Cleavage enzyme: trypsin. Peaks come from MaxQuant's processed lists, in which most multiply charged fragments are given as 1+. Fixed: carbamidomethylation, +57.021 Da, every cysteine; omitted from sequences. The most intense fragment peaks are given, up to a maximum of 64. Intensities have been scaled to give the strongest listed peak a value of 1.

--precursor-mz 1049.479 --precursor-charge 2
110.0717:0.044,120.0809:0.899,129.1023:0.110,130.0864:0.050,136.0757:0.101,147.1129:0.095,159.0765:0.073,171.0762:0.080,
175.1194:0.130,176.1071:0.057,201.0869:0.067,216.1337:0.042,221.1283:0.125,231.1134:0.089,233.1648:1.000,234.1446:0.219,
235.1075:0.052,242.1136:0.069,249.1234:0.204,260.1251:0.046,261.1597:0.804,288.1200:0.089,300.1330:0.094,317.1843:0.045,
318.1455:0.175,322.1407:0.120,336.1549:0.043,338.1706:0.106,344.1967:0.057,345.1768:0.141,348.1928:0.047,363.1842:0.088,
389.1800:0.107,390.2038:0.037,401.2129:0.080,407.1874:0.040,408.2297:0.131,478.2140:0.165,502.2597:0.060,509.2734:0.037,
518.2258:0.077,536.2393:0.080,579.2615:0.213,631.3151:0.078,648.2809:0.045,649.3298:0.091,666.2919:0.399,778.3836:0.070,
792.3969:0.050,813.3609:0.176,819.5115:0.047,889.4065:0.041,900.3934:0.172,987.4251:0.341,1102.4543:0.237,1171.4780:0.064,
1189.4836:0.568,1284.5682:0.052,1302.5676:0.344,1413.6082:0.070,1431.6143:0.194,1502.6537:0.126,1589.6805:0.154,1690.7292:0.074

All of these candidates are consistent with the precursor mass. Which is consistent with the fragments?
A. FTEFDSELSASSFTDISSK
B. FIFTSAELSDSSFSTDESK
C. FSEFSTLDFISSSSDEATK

Answer: B (FIFTSAELSDSSFSTDESK). The matched b and y ions number 3 for A, 19 for B and 2 for C.

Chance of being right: 99%
Fragment ions:
- immonium F, 120.08
- y1-H2O, 129.10
- y1-NH3, 130.09
- y1, 147.11
- int(SA), 159.08
- int(AE), 201.09
- y2-H2O, 216.13
- int(FT-CO), 221.13
- int(FT-H2O), 231.11
- a2, 233.16
- y2, 234.14
- int(SF), 235.11
- int(TSA-H2O), 242.11
- int(FT), 249.12
- int(TSA), 260.13
- b2, 261.16
- int(SAE), 288.12
- int(FTS-H2O), 318.15
- int(SSF), 322.14
- int(FTS), 336.15
- y3-H2O, 345.18
- y3, 363.18
- int(FTSA), 407.19
- b3, 408.23
- y4, 478.21
- b4, 509.27
- y5, 579.26
- y6-H2O, 648.28
- b6-H2O, 649.33
- y6, 666.29
- b7-H2O, 778.38
- y7, 813.36
- y8, 900.39
- y9, 987.43
- y10, 1102.45
- y11-H2O, 1171.48
- y11, 1189.48
- y12-H2O, 1284.57
- y12, 1302.57
- y13-H2O, 1413.61
- y13, 1431.61
- y14, 1502.65
- y15, 1589.68
- y16, 1690.73